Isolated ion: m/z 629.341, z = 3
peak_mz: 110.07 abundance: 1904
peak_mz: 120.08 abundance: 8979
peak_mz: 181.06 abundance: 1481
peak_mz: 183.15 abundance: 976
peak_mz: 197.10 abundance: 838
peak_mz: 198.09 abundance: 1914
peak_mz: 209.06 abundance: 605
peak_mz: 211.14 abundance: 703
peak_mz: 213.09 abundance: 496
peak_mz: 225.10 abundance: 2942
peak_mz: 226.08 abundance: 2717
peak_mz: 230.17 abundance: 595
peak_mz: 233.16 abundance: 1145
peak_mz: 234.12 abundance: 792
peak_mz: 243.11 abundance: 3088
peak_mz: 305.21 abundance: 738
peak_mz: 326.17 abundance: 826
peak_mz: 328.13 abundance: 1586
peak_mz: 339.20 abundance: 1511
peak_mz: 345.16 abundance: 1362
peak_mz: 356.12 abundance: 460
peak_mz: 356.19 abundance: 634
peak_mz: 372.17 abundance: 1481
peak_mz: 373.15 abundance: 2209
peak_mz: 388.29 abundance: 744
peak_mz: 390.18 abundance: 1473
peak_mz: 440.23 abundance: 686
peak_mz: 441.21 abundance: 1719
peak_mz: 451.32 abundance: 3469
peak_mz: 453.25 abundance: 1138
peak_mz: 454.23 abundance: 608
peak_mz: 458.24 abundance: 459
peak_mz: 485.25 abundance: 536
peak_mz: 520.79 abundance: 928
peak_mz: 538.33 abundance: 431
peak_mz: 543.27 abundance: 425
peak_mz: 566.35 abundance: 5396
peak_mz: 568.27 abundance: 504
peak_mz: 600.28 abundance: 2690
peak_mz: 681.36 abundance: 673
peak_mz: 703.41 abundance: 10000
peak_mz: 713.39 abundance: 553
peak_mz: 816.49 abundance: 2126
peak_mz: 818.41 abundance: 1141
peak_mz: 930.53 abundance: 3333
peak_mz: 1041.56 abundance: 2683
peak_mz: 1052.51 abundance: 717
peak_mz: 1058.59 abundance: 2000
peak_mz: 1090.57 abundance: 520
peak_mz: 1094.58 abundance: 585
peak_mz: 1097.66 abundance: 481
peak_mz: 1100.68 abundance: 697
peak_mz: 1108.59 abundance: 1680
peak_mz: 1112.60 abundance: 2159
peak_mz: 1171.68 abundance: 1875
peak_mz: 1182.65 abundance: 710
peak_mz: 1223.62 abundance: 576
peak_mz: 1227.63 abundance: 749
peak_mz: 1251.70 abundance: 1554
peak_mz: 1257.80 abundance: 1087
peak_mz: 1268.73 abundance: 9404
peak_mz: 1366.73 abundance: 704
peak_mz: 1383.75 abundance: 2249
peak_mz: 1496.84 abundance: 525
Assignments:
451.32,y1 +K(+304.21)
566.35,y2 +D
703.41,y3 +H
816.49,y4 +L
930.53,y5 +N
1058.59,y6 +Q
1171.68,y7 +L
1268.73,y8 +P
1383.75,y9 +D
1496.84,y10 +I
243.11,b2 +QN
390.18,b3 +F
1041.56,y6-NH3
520.79,y6-H2O^2
1251.70,y8-NH3
1366.73,y9-NH3
225.10,b2-H2O
226.08,b2-NH3
372.17,b3-H2O
373.15,b3-NH3
485.25,b4-H2O
600.28,b5-H2O
1052.51,b9-H2O
183.15,int(PL-CO)
211.14,int(PL)
213.09,int(DP)
326.17,int(IDP)
339.20,int(PLQ)
356.19,int(LQN)
453.25,int(PLQN)
454.23,int(DPLQ)
110.07,immonium H
120.08,immonium F
305.21,intact tag
Interpretation: QNFIDPLQNLHDK(+304.21) - 99%
Chemical formula: C78[13C]7H133N21[15N]2O25
Calculated mass: 1885.0019 Da
Explained intensity: 75%
Order taken from the database: Q1-N2

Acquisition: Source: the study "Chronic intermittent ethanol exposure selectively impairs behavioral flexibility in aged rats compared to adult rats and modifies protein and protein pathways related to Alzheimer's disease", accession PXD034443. The biological material was derived from Rattus norvegicus. The sample was digested using trypsin. Spectra from Q Exactive HF.